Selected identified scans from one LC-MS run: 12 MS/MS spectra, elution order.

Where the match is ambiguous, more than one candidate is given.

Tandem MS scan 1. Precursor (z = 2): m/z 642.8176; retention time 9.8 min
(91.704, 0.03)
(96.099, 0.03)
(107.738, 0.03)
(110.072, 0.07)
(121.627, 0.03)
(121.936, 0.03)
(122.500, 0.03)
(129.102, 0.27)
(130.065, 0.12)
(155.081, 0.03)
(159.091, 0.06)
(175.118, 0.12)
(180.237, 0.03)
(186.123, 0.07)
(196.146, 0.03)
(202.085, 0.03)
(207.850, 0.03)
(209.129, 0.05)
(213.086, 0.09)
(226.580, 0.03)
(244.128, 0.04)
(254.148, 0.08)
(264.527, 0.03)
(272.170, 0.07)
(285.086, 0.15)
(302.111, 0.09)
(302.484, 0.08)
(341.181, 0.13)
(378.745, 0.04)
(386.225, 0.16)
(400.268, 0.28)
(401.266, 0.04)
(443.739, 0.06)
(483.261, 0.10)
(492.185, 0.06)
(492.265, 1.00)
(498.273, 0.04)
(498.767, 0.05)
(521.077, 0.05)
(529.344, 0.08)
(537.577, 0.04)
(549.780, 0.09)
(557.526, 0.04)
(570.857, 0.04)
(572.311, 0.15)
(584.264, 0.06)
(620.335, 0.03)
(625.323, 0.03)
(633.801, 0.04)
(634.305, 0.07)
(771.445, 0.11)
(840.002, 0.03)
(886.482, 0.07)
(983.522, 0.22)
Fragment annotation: 492.265 [y9²⁺], 400.268 [y3], 983.522 [y9], 386.225 [y7²⁺], 572.311 [y5], 341.181 [int(PDK)], 175.118 [y1], 771.445 [y7], 483.261 [y9-H2O²⁺], 549.780 [y10²⁺], 302.111 [b2], 213.086 [int(DP)], 634.305 [prec-NH3²⁺], 272.170 [y2], 584.264 [int(PDKAGD)], 159.091 [imm. W], 443.739 [y8²⁺], 244.128 [int(DK)]
Candidate: WDPDKAGDKPR, 0.99
Explained intensity: 59%
Bond coverage: 8 of 10
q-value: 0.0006
Stretches of unproven order: K5-A6, G7-D8

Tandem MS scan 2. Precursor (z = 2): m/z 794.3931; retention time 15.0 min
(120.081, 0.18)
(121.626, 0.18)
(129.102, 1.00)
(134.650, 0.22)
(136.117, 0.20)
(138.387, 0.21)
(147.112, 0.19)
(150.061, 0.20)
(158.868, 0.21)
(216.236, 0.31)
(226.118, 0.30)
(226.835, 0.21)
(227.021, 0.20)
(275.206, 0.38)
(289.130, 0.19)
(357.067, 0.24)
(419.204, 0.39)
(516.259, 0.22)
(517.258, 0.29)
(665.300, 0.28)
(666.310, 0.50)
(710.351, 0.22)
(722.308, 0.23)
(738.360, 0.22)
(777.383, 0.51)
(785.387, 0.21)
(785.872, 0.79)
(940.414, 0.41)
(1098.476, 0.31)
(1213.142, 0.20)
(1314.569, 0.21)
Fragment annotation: 129.102 [y1-H2O], 785.872 [prec-NH3²⁺], 940.414 [b8], 419.204 [b3], 275.206 [y2], 1098.476 [b10], 738.360 [b6], 785.387 [prec-H2O²⁺], 147.112 [y1], 120.081 [imm. F]
Candidate: RFDGYVSDSATNKK, 0.90
Explained intensity: 44%
Bond coverage: 6 of 13
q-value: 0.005
Protein's organism: Rattus norvegicus
Stretches of unproven order: R1-D3, G4-V6, S7-D8, S9-A10, T11-N12

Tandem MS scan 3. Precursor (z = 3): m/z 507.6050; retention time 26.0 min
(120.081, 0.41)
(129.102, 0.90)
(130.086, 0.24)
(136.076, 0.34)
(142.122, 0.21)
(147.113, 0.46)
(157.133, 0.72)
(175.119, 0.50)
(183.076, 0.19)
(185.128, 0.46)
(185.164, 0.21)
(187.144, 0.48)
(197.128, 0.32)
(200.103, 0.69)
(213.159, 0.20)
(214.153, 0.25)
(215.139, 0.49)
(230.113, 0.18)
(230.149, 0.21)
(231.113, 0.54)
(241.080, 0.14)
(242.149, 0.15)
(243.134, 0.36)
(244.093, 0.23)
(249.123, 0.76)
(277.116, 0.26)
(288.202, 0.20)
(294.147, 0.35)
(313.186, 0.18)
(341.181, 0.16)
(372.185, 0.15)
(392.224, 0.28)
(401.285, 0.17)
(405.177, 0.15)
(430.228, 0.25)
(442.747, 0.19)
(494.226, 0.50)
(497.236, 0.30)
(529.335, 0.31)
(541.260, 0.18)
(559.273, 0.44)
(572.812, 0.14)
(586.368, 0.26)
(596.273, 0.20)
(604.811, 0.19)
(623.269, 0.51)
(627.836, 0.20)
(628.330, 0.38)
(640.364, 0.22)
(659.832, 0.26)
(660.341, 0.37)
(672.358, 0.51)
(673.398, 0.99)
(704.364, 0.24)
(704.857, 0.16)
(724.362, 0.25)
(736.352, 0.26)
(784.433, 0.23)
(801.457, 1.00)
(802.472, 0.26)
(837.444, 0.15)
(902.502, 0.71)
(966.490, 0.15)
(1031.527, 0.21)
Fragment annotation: 129.102 [y1-H2O], 157.133 [a2], 672.358 [y12-CH4SO²⁺], 185.128 [b2], 147.113 [y1], 294.147 [y2], 659.832 [y11-H2O²⁺], 724.362 [y6], 704.364 [y12²⁺], 130.086 [y1-NH3], 230.149 [y2-CH4SO], 1031.527 [y9-CH4SO], 596.273 [y5], 604.811 [y10²⁺], 313.186 [b3], 966.490 [y8], 837.444 [y7], 572.812 [y10-CH4SO²⁺]
Candidate: IAQLEEIKQSSM(ox)K, 0.99
Explained intensity: 27%
Bond coverage: 9 of 12
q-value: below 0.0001
Protein's organism: Rattus norvegicus
Stretches of unproven order: L4-E5, Q9-S11

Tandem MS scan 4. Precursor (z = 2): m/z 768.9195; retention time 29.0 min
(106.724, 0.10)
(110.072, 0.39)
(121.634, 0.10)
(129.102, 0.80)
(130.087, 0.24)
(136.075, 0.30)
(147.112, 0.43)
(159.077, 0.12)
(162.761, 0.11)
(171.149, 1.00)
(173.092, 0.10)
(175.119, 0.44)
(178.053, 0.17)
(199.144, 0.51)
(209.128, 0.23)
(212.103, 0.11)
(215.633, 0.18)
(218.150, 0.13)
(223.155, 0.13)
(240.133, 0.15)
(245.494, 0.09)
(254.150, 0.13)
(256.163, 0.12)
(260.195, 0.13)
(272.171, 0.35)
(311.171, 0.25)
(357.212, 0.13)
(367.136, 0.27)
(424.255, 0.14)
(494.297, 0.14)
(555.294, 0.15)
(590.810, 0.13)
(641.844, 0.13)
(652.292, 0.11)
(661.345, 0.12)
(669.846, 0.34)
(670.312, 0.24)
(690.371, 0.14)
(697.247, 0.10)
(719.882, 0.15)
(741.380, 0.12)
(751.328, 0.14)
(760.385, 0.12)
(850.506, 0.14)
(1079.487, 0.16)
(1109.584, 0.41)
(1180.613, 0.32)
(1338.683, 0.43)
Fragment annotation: 171.149 [a2], 129.102 [y1-H2O], 199.144 [b2], 147.112 [y1], 1338.683 [y13], 1109.584 [y10], 669.846 [y13²⁺], 1180.613 [y11], 136.075 [imm. Y], 130.087 [y1-NH3], 555.294 [y10²⁺], 850.506 [y7], 494.297 [y4], 260.195 [y2], 357.212 [b4], 590.810 [y11²⁺], 661.345 [y13-NH3²⁺], 159.077 [int(GT)], 256.163 [b3], 173.092 [int(TA)]
Candidate: VVGTAGSDEKVAYLK, 0.99
Explained intensity: 55%
Bond coverage: 8 of 14
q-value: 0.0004
Stretches of unproven order: G6-D8, E9-V11, A12-Y13

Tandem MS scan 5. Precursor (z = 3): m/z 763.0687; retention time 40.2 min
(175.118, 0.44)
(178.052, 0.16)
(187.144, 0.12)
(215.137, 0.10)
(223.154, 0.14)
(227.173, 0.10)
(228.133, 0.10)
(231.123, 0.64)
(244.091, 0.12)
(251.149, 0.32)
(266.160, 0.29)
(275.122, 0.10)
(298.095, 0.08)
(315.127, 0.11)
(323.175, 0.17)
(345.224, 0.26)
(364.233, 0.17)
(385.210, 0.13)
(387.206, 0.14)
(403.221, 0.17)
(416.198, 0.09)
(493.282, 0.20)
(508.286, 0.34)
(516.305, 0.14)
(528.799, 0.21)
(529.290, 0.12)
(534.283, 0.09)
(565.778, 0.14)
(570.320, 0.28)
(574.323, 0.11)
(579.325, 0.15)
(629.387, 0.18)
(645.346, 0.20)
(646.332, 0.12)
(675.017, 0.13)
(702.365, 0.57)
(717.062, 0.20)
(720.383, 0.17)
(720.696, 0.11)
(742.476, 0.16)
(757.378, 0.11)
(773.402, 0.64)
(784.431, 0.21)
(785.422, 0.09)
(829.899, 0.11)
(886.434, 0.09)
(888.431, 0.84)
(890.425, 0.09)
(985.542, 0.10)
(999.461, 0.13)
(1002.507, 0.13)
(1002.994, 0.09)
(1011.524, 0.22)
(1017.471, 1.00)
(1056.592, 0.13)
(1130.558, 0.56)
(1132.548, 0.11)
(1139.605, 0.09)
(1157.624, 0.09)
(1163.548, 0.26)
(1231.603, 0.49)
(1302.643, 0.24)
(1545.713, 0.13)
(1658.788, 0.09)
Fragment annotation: 1017.471 [y9], 888.431 [y8], 773.402 [y7], 702.365 [y6], 1130.558 [y10], 1231.603 [y11], 175.118 [y1], 508.286 [y4], 251.149 [int(HL)], 266.160 [b2], 570.320 [b10-H2O²⁺], 345.224 [y3], 1302.643 [y12], 1011.524 [y18²⁺], 528.799 [b9²⁺], 493.282 [b8²⁺], 645.346 [y5], 629.387 [b5], 323.175 [y5²⁺], 403.221 [b3], 364.233 [int(HLI)], 742.476 [b6], 579.325 [b10²⁺], 565.778 [y10²⁺], 387.206 [y7²⁺], 516.305 [b4], 223.154 [int(HL-CO)], 385.210 [b3-H2O], 1545.713 [y14], 999.461 [y9-H2O], 1002.507 [y18-H2O²⁺], 1056.592 [b9], 187.144 [int(TL-CO)], 244.091 [int(NE)], 315.127 [int(NEA)], 829.899 [y15²⁺], 275.122 [int(HH)], 227.173 [int(LI)], 228.133 [int(IN)], 215.137 [int(TL)]
Candidate: KHHLIINEATLEDAGHYAVR, 0.99
Explained intensity: 75%
Bond coverage: 16 of 19
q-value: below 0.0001
Protein's organism: Rattus norvegicus
Stretches of unproven order: K1-H2, N7-E8, A18-V19

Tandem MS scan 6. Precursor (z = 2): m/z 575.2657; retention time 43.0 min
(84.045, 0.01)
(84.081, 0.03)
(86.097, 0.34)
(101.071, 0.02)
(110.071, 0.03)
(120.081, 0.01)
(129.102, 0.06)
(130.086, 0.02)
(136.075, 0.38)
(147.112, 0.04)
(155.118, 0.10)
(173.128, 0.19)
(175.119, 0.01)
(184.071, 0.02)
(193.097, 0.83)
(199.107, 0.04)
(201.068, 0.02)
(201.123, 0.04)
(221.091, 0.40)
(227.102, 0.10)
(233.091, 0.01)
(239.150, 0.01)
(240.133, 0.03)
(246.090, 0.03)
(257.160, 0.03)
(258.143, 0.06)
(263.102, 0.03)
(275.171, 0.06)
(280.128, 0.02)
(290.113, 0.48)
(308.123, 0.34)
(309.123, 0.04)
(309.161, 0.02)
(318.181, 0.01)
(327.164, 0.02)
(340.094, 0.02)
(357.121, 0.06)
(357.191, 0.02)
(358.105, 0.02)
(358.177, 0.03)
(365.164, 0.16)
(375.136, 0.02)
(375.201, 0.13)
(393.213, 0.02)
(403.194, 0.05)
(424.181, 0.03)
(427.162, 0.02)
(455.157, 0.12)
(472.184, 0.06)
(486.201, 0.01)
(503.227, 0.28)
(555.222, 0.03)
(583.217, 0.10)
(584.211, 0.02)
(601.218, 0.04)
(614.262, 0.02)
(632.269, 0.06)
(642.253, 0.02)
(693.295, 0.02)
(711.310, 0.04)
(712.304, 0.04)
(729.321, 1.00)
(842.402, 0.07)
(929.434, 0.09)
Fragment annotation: 729.321 [y5], 193.097 [a2], 290.113 [b3-H2O], 221.091 [b2], 136.075 [imm. Y], 86.097 [imm. L/I], 308.123 [b3], 503.227 [y3], 173.128 [int(SI-CO)], 365.164 [y5²⁺], 455.157 [int(PEC(nem))], 227.102 [int(PE)], 583.217 [int(PEC(nem)Q)], 929.434 [y7], 842.402 [y6], 129.102 [y1-H2O], 632.269 [y4], 275.171 [y2], 258.143 [y2-NH3], 357.121 [int(C(nem)Q)], 403.194 [b4-H2O], 147.112 [y1], 201.123 [int(SI)], 199.107 [int(PE-CO)], 711.310 [y5-H2O], 257.160 [y2-H2O], 84.081 [imm. K-NH3], 101.071 [imm. Q], 614.262 [y4-H2O], 280.128 [a3], 340.094 [int(EC(nem)-H2O)], 358.105 [int(EC(nem))], 130.086 [y1-NH3], 84.045 [imm. E-H2O], 486.201 [y3-NH3]
Candidate: GYSIPEC(nem)QK, 0.99
Explained intensity: 86%
Bond coverage: 7 of 8
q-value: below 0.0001
Stretches of unproven order: G1-Y2

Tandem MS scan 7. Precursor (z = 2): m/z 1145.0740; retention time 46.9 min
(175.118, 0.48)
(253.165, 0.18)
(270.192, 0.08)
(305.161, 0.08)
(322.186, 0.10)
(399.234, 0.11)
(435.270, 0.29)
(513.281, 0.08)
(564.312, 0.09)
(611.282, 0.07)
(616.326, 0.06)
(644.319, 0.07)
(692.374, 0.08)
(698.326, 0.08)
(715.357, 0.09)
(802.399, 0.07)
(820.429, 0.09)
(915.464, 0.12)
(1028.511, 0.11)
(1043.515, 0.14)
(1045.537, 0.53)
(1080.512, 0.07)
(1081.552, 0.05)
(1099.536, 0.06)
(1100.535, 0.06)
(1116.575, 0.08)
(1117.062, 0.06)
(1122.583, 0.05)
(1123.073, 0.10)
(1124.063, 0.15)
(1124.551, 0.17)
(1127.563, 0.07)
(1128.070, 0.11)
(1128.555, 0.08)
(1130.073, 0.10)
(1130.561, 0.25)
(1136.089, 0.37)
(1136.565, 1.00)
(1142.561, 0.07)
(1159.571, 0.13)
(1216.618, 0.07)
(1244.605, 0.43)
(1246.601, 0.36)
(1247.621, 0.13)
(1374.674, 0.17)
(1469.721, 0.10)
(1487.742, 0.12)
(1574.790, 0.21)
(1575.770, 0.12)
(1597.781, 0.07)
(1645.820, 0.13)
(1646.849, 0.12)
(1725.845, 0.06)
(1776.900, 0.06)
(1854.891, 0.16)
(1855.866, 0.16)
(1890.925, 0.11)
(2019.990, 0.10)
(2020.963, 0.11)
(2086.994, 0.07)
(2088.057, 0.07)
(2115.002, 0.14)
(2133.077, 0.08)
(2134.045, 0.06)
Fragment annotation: 1136.565 [prec-NH3²⁺], 1045.537 [y8], 175.118 [y1], 1244.605 [b11], 1136.089 [prec-H2O²⁺], 1246.601 [y10], 435.270 [y3], 1130.561 [b10], 1574.790 [y13], 253.165 [b2-NH3], 1374.674 [y11], 1854.891 [b16], 1043.515 [b9], 2115.002 [b18], 1159.571 [y9], 1645.820 [y14], 915.464 [b8], 1487.742 [y12], 1028.511 [y8-NH3], 1890.925 [y16], 399.234 [b3], 322.186 [y2], 2019.990 [y17], 1469.721 [b13], 715.357 [b6], 564.312 [y4], 820.429 [y6], 692.374 [y5], 513.281 [b4], 305.161 [y2-NH3], 270.192 [b2], 698.326 [b6-NH3], 802.399 [b7], 1597.781 [b14], 1142.561 [y9-NH3], 644.319 [b5], 611.282 [int(PQQQE)], 1725.845 [b15], 616.326 [a5], 1776.900 [y15]
Candidate: IRENMASLQSNPQQQELFR, 0.99
Explained intensity: 76%
Bond coverage: 16 of 18
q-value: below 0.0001
Protein's organism: Rattus norvegicus
Stretches of unproven order: I1-R2, P12-Q13

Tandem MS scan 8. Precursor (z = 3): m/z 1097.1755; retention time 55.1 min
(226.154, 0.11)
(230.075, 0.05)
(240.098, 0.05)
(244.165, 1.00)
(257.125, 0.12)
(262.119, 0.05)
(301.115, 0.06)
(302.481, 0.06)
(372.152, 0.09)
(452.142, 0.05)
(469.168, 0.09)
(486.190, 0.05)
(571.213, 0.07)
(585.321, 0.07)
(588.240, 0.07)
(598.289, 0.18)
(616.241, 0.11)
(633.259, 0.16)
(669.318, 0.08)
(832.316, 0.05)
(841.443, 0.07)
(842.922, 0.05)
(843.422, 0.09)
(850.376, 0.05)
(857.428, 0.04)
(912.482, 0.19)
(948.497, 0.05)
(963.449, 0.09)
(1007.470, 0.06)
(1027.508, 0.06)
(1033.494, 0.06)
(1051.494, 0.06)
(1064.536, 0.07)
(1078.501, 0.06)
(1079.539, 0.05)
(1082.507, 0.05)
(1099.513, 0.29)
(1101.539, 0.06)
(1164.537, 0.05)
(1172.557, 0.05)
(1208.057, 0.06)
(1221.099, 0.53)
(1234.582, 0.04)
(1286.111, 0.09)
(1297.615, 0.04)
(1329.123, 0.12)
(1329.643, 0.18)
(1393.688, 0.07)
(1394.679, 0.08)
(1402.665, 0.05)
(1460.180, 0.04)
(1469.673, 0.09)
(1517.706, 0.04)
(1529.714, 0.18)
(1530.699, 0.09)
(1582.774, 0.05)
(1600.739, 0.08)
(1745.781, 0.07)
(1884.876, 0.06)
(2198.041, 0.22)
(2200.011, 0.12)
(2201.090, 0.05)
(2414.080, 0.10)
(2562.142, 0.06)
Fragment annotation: 244.165 [y2], 1221.099 [y24²⁺], 912.482 [y9], 633.259 [b6], 1329.123 [y26²⁺], 257.125 [b3], 226.154 [y2-H2O], 616.241 [b6-NH3], 469.168 [b5-NH3], 372.152 [b4], 1064.536 [y21²⁺], 841.443 [y8], 301.115 [int(ADN)], 1027.508 [y10], 832.316 [b8-NH3], 1172.557 [y23²⁺], 230.075 [int(DN)], 262.119 [int(NF)], 486.190 [b5], 1402.665 [y27²⁺], 240.098 [b3-NH3]
Candidate: NAADNFSEPSESSGAITARDEIDAPNASLDPK, 0.90
Explained intensity: 47%
Bond coverage: 11 of 31
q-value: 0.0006
Protein's organism: Rattus norvegicus
Stretches of unproven order: N1-A3, S7-E8, S10-E11, S12-I22, P25-D30, P31-K32

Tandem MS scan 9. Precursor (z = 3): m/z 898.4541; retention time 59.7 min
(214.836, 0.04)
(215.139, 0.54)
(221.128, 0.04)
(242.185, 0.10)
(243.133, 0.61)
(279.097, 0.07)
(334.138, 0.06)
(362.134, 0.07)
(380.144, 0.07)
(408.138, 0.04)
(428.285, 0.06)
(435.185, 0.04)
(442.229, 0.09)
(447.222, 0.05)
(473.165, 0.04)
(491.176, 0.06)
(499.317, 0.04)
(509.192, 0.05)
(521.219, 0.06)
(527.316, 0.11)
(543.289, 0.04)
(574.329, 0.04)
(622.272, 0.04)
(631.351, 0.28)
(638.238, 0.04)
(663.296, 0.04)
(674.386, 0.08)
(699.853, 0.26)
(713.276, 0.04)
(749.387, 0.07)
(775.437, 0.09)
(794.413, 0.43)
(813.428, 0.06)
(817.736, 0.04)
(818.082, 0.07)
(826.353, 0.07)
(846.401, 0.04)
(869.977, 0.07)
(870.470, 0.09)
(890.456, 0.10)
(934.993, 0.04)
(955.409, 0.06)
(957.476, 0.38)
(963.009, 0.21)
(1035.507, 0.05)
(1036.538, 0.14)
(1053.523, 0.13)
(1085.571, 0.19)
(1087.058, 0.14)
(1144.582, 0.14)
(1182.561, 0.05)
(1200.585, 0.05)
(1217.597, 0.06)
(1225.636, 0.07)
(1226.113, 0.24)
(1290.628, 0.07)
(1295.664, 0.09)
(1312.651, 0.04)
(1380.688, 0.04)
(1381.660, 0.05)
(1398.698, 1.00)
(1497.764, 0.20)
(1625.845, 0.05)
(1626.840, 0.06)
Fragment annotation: 1398.698 [y12], 243.133 [b2], 215.139 [a2], 794.413 [y7], 957.476 [y8], 631.351 [y6], 699.853 [y12²⁺], 1226.113 [y21²⁺], 963.009 [y17²⁺], 1497.764 [y13], 1085.571 [y9], 1087.058 [y19²⁺], 1144.582 [y20²⁺], 1036.538 [y18²⁺], 242.185 [int(LK)], 442.229 [int(PTDK)], 869.977 [y15²⁺], 749.387 [y13²⁺], 279.097 [int(YD)], 380.144 [int(YDT)], 362.134 [int(YDT-H2O)], 1290.628 [y22²⁺], 826.353 [b7], 334.138 [int(FGE)], 1217.597 [y21-NH3²⁺], 813.428 [y14²⁺], 1626.840 [y14 13C], 955.409 [b8], 521.219 [b4], 1381.660 [y12-NH3], 1200.585 [y10], 1625.845 [y14], 447.222 [int(FGEL)], 408.138 [int(EYD)], 622.272 [b5], 543.289 [y9²⁺], 435.185 [int(TFGE)], 574.329 [y5], 1380.688 [y12-H2O]
Candidate: IEYDTFGELKVPTDKYYGAQTVR, 0.99
Explained intensity: 80%
Bond coverage: 17 of 22
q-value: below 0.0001
Protein's organism: Rattus norvegicus
Stretches of unproven order: P12-T13, A19-R23

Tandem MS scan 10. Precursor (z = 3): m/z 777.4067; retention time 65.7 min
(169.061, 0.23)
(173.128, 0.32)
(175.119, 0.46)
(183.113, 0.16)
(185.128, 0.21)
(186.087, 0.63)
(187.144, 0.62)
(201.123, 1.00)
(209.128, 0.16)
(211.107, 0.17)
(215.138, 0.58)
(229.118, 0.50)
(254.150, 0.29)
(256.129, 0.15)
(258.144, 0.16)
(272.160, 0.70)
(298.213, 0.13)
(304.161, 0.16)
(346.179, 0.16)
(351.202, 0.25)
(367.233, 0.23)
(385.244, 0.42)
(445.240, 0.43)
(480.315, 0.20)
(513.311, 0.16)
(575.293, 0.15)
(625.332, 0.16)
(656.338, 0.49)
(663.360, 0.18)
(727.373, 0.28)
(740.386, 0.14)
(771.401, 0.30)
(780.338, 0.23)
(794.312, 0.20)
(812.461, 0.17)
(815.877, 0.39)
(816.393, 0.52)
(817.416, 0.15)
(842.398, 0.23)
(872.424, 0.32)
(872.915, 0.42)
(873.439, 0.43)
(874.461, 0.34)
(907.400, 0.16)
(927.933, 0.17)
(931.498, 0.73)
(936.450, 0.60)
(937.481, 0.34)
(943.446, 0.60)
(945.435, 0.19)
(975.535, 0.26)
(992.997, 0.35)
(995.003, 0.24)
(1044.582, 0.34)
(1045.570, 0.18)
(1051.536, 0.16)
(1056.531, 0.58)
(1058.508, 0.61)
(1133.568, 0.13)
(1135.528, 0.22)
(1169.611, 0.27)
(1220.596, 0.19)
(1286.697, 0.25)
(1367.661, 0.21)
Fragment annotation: 201.123 [a2], 931.498 [y8], 229.118 [b2], 873.439 [y15²⁺], 1044.582 [y9], 874.461 [y7], 937.481 [y16²⁺], 771.401 [prec-H2O³⁺], 1286.697 [y11], 995.003 [y17²⁺], 945.435 [b8], 211.107 [b2-H2O], 1051.536 [y18²⁺], 258.144 [y2-H2O]
Candidate: EVLDKNDMVELLGPRPFTEK, 0.90
Explained intensity: 25%
Bond coverage: 9 of 19
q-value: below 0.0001
Protein's organism: Rattus norvegicus
Stretches of unproven order: E1-V2, N6-M8, E10-L11, P14-K20

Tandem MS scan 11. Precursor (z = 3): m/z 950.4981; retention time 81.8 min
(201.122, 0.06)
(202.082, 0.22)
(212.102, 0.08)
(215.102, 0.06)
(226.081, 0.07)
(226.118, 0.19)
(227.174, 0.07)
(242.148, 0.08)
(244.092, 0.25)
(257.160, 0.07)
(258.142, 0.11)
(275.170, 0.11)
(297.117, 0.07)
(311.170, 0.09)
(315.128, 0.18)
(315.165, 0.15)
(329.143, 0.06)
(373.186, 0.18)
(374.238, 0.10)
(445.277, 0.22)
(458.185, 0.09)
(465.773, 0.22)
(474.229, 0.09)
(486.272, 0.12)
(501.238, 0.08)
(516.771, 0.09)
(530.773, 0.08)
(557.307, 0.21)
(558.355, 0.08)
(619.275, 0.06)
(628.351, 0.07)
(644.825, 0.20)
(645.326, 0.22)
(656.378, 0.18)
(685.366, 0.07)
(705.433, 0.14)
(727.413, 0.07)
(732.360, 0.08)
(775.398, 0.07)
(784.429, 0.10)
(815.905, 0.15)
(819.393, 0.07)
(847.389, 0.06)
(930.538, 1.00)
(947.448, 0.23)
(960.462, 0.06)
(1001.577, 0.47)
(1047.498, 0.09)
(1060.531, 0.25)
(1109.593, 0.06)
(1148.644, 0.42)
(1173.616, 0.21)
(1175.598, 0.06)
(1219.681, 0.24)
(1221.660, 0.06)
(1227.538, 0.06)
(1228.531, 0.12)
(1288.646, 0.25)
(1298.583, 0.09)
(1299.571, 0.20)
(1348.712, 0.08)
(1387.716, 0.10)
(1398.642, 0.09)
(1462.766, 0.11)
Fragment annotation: 930.538 [y8], 1001.577 [y9], 1148.644 [y10], 244.092 [int(NE)], 1060.531 [b10], 1288.646 [b12], 1219.681 [y11], 947.448 [b9], 445.277 [y4], 465.773 [y8²⁺], 645.326 [b12²⁺ 13C], 557.307 [int(PQFLA)], 1173.616 [b11], 644.825 [b12²⁺], 226.118 [int(PQ)], 656.378 [int(PQFLAV)], 373.186 [int(PQF)], 315.128 [int(NEA)], 815.905 [b15²⁺], 705.433 [y6], 486.272 [int(PQFL)], 275.170 [y2], 1462.766 [y13], 258.142 [y2-NH3], 374.238 [y3], 1387.716 [b13], 474.229 [b9²⁺], 311.170 [b4-H2O], 458.185 [int(DVNE)], 530.773 [b10²⁺], 242.148 [b3], 1348.712 [y12], 558.355 [y5], 226.081 [int(NE-H2O)], 297.117 [int(NEA-H2O)], 257.160 [y2-H2O], 227.174 [int(LI)], 201.122 [int(LS)], 215.102 [int(DV)], 329.143 [int(DVN)], 960.462 [b18²⁺]
Candidate: AGLSLKDM(ox)DLIDVNEAFAPQFLAVQK, 0.99
Explained intensity: 77%
Bond coverage: 16 of 25
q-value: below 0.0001
Protein's organism: Rattus norvegicus
Stretches of unproven order: A1-L3, S4-D9, P19-Q20, Q25-K26

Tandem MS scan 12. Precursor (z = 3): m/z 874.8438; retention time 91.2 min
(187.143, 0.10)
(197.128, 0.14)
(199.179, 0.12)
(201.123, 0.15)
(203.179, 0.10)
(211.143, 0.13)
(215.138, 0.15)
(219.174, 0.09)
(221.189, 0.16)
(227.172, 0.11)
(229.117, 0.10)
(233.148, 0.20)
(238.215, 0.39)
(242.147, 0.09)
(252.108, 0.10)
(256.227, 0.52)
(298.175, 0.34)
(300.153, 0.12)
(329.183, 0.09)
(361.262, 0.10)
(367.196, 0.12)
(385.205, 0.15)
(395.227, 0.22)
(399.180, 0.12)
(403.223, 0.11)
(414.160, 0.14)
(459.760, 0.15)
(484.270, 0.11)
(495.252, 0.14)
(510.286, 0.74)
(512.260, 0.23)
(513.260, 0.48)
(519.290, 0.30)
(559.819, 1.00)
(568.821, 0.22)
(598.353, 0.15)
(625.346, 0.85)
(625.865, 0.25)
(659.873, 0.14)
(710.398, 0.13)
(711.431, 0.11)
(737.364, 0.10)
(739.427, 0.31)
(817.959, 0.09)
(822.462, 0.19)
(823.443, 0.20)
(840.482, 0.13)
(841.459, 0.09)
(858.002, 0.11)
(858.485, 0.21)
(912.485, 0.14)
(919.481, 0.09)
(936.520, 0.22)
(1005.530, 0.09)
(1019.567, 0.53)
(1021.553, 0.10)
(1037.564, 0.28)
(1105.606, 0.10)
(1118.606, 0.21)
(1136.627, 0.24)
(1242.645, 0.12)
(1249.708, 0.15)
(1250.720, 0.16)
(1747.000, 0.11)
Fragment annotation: 559.819 [b10-H2O²⁺], 625.346 [b5], 510.286 [b9-H2O²⁺], 1019.567 [b9-H2O], 513.260 [int(PLSSQ)], 298.175 [int(PLS)], 519.290 [b9²⁺], 1037.564 [b9], 1136.627 [b10], 512.260 [b4], 936.520 [b8], 568.821 [b10²⁺], 858.485 [y8], 823.443 [b7], 233.148 [y2], 1250.720 [b11 13C], 201.123 [int(TV)], 1249.708 [b11], 215.138 [y2-H2O], 459.760 [b8-H2O²⁺], 385.205 [int(PLSS)], 659.873 [b12-H2O²⁺], 840.482 [y8-H2O], 710.398 [b13-H2O²⁺], 211.143 [int(LP)], 399.180 [b3], 1747.000 [b16-H2O], 403.223 [b7-H2O²⁺], 252.108 [b2], 242.147 [int(QL)], 817.959 [b15-NH3²⁺], 919.481 [b8-NH3], 841.459 [y8-NH3]
Candidate: HNFILPTLTVLSTLTLPLSSQLIT, 0.90
Explained intensity: 63%
Bond coverage: 11 of 23
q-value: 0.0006
Stretches of unproven order: H1-N2, P6-T7, S12-L16, P17-L22, I23-T24

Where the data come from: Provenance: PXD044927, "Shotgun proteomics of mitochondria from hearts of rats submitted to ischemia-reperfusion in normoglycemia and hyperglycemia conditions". The sample was obtained from Rattus norvegicus. Digestion was done with trypsin. Acquisition instrument: Q Exactive HF.